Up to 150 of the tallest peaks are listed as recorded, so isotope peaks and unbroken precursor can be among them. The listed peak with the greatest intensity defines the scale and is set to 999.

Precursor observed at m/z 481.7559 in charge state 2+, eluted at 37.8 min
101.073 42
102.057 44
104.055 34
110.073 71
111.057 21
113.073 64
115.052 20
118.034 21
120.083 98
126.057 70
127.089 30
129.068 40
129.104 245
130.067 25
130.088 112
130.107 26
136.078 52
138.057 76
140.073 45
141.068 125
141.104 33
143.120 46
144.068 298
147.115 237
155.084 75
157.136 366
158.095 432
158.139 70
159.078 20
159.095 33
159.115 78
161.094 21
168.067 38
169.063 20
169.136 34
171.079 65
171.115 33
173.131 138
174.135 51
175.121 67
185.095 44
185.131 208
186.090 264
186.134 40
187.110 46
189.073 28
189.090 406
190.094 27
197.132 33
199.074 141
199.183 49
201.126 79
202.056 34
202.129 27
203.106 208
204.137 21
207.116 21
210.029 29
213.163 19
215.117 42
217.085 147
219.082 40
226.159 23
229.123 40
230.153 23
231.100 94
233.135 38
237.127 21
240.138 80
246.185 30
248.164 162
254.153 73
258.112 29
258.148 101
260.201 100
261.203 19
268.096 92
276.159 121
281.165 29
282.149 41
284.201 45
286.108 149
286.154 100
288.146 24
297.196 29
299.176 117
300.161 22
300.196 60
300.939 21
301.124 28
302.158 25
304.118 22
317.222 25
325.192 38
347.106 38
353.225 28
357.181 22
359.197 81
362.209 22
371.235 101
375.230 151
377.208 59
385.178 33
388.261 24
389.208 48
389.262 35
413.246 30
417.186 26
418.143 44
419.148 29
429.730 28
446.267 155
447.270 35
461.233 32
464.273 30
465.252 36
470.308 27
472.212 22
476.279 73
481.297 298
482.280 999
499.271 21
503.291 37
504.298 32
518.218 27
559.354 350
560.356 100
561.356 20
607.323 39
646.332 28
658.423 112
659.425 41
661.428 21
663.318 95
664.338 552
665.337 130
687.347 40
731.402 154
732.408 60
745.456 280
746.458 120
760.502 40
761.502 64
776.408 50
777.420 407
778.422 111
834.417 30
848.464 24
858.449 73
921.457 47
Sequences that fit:
1) NALGMVETK (prob. 0.90)
Mods: none | Calculated monoisotopic mass: 961.4903 Da | Bond coverage: 8 of 8 | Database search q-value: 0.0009 | From protein: BMC domain-containing protein (eutM, A0A1D2LKC2) | Observed mass: 961.497 Da | Cleavage: one end was not made by the enzyme
Peak identities: 664.338 is y6 | 158.095 is a2 | 186.090 is b2 | 129.104 is y1-H2O | 147.115 is y1 | 248.164 is y2 | 665.337 is y6 isotope | 299.176 is b3 | 130.088 is y1-NH3 | 359.197 is y3-H2O | 476.279 is y4 | 377.208 is y3 | 102.057 is Imm-E | 282.149 is b3-NH3 | 607.323 is y5 | 104.055 is Imm-M | 281.165 is b3-H2O | 646.332 is y6-H2O | 417.186 is internal GMVE | 130.107 is y1-H2O isotope | 302.158 is internal LGM | 848.464 is y8 | 230.153 is y2-H2O | 169.063 is b2-NH3

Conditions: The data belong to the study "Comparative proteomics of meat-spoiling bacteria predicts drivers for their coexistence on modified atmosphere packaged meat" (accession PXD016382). Protease: trypsin. Peptides were fragmented with HCD and the spectra were recorded on Q Exactive HF-X.